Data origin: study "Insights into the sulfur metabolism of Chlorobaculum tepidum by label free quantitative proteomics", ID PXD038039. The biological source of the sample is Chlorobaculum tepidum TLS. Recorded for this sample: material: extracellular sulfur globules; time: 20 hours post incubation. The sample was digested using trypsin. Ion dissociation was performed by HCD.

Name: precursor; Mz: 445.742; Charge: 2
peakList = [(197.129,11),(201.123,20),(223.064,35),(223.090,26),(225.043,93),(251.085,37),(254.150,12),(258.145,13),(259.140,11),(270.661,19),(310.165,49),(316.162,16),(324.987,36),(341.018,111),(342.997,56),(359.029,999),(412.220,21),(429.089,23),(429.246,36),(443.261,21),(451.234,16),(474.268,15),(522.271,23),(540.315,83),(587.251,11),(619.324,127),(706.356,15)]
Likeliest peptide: ALTMAIDR
ID confidence: probable, 90%
Chemical formula: C37H67N11O12S
Explained intensity: 2%
Backbone bonds with an ion: 2 of 7
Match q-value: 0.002
Protein: Peptide ABC transporter, periplasmic peptide-binding protein (CT1632, Q8KBZ8)
Location: 308-315
Stretches of unproven order: A1-L2, T3-M4, A5-R8
Peak annotations:
474.27 → y4
706.36 → y6